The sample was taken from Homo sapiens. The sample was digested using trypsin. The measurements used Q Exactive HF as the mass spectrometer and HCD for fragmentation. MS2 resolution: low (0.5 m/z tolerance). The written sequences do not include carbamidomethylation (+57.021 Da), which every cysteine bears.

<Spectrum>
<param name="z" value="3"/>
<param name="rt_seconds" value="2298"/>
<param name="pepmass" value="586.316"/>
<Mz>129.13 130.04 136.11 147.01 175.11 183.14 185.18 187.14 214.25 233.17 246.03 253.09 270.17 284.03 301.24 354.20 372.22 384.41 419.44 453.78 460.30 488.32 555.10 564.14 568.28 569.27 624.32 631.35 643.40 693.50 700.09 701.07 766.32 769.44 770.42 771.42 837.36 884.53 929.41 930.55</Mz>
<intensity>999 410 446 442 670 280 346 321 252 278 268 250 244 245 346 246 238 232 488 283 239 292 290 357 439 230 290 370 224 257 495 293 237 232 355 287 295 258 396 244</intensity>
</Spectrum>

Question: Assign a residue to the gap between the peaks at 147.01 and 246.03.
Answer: Taking the difference yields 99.02, in agreement with valine (V), residue mass 99.07.

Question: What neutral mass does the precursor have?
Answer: Result 1755.926 Da; calc: (m/z − 1.00728) × 3.

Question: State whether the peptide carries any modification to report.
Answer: No modifications to list.

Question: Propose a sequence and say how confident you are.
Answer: KKDPIEMFHSGQLVK
Confidence: secure

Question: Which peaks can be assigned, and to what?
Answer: 147.01 is y1+, 246.03 is y2+, 631.35 is y6+, 693.50 is y12++, 372.22 is b3+, 700.09 is b12++, 354.20 is b3-H2O+, 129.13 is b2++ or y1-H2O+